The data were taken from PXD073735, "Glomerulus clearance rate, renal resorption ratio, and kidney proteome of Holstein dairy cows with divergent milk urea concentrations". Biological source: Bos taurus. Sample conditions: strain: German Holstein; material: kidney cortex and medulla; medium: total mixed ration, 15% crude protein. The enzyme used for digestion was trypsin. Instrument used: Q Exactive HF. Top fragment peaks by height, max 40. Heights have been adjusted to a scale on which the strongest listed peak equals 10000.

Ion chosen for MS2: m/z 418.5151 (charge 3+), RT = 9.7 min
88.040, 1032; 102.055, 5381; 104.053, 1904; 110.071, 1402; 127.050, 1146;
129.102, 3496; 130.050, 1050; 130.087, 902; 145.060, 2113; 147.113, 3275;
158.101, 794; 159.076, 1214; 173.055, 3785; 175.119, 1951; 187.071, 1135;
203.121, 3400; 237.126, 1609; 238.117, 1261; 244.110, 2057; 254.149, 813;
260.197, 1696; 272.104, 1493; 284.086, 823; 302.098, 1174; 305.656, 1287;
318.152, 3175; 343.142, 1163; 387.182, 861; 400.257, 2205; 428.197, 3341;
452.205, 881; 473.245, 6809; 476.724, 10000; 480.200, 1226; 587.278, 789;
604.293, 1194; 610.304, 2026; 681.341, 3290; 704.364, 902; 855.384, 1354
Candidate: DGEPC[+71.0371]AHPNSR [99%]
Mods: propionamide on C5; Molecular formula: C49H76N18O19S; Precursor error: -1.6 ppm; Bond coverage: 7 of 10; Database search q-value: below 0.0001; From protein: Phosphoenolpyruvate carboxykinase, cytosolic [GTP] (PCK1, Q8HYZ4); Protein's organism: Bos taurus; Observed mass: 1252.523 Da
Peak labels: a_1 = 88.040, imm E = 102.055, imm H = 110.071, a_2 = 145.060, internal GE-CO = 159.076, b_2 = 173.055, y_1 = 175.119, internal GE = 187.071, y_4++ = 237.126, internal PC[+71.0371]-CO = 244.110, internal PC[+71.0371] = 272.104, b_3-H2O = 284.086, b_3 = 302.098, y_5++ = 305.656, y_8+++ = 318.152, internal PC[+71.0371]A = 343.142, y_7++ = 428.197, y_4 = 473.245, y_8++ = 476.724, internal PC[+71.0371]AH = 480.200, y_5 = 610.304, y_6 = 681.341, y_7 = 855.384